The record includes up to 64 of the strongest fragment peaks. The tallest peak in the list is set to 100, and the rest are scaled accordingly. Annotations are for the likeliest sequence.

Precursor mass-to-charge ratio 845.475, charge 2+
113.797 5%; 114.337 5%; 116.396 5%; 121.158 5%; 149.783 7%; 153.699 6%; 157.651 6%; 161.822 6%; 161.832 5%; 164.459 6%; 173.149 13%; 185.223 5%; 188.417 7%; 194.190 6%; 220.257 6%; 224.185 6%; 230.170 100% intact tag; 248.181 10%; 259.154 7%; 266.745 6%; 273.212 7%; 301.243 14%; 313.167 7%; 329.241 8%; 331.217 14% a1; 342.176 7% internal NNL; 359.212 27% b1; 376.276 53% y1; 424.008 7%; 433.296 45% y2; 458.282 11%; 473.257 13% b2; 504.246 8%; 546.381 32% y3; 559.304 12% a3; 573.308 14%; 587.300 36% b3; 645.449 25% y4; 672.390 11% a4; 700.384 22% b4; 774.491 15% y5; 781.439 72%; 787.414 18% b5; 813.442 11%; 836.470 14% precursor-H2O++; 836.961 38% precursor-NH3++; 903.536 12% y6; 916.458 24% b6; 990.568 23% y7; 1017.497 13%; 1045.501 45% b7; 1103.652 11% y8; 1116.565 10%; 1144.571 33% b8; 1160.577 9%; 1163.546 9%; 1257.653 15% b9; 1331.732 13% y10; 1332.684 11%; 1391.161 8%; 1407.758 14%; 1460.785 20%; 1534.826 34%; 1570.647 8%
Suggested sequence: [TMT6plex]-ENNLSEEVLGK[TMT6plex]
Estimated probability: 99%
Modifications: a TMT 6/10/11-plex tag on the N-terminus and a TMT 6/10/11-plex tag on K11 | Chemical formula: C67[13C]8H126N16[15N]2O25 | Monoisotopic mass: 1688.9351 Da | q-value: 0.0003 | Taxon: Canis lupus | Order not shown by the fragments: none

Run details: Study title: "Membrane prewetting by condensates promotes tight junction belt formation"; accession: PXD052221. Source organism: Canis lupus familiaris. Recorded for this sample: strain: MDCK-II. Peptides were produced with trypsin as the protease. Which instrument? Orbitrap Fusion Lumos.